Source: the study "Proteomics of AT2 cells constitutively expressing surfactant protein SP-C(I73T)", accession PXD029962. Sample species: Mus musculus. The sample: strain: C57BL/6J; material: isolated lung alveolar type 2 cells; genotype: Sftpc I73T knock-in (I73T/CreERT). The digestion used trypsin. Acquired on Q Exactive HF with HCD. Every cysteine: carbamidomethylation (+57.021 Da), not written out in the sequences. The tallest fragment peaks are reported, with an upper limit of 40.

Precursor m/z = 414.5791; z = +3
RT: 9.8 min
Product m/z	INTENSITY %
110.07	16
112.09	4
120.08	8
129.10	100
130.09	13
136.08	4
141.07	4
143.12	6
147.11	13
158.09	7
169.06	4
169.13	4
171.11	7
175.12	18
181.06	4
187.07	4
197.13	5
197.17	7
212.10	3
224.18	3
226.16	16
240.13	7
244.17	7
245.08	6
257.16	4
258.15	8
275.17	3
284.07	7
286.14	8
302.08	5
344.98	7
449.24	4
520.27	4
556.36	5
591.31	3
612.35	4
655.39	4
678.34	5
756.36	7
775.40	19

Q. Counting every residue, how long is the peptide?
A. The peptide has 12 residues.

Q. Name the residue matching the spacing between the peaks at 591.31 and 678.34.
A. The two peaks differ by 87.03; this matches serine (S), residue mass 87.03.

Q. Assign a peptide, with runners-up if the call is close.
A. KLPKPSAASSQK, 99%

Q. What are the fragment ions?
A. 147.11 y(1), 275.17 y(2), 449.24 y(4), 520.27 y(5), 591.31 y(6), 678.34 y(7), 775.40 y(8), 129.10 y(1)-H2O, 130.09 y(1)-NH3, 257.16 y(2)-H2O, 258.15 y(2)-NH3, 224.18 b(2)-H2O

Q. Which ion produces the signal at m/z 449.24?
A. The annotation at m/z 449.24 is y(4), which stands for the last 4 residues (SSQK), charge 1+.

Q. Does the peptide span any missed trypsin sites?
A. Yes: after K1 (1 in all).

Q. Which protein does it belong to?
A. Isoform 2 of Outer dense fiber protein 2 (Odf2, A3KGV1-2), residues 26 to 37 (shared; other genes: 2).